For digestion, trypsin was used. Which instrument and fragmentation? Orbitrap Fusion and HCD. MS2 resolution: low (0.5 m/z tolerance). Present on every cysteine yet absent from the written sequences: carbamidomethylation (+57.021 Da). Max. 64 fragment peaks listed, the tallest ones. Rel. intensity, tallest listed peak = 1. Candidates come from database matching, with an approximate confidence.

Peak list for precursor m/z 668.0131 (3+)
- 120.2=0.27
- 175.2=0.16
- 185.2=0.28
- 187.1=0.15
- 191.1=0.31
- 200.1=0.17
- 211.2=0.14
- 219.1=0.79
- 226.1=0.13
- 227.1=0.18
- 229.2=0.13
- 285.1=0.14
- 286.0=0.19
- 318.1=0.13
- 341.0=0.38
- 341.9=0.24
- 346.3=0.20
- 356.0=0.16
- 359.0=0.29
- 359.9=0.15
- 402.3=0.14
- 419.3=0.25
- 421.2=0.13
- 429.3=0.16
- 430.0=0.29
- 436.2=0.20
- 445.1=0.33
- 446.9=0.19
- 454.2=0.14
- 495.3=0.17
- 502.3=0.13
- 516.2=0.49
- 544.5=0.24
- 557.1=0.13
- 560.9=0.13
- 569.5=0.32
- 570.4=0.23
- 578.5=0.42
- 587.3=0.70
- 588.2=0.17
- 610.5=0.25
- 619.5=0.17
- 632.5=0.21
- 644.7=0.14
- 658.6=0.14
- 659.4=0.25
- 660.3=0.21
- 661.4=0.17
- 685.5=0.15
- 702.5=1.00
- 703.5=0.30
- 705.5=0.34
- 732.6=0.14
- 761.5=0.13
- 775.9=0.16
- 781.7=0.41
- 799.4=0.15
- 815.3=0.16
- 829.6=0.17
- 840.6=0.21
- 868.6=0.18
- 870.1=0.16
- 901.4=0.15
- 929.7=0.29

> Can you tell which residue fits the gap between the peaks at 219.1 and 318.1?
With a residue mass of 99.1, valine (V) matches the gap of 99.0.

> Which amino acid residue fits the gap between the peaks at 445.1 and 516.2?
Taking the difference yields 71.1, in agreement with alanine (A), residue mass 71.0.

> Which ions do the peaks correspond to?
* 120.2 = imm. F
* 175.2 = y1
* 191.1 = a2
* 219.1 = b2
* 318.1 = b3
* 346.3 = y2
* 429.3 = b4-18
* 445.1 = y3
* 516.2 = y4
* 569.5 = y10-18^2 or y5-18
* 578.5 = y10^2
* 587.3 = y5
* 588.2 = y5 isotope
* 619.5 = b6
* 702.5 = y6
* 703.5 = y6 isotope
* 815.3 = y7
* 929.7 = y8

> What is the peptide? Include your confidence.
AFVETALDPENLDAAVK[Carbamyl]R
Assignment confidence: probable

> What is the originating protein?
DUF883 family protein (KEC54_08950, A0AAX3WJ93), residues 216 to 233 (other genes whose proteins hold it: 2).

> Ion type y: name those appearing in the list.
y1, y2, y3, y4, y5, y6, y7, y8 and y10.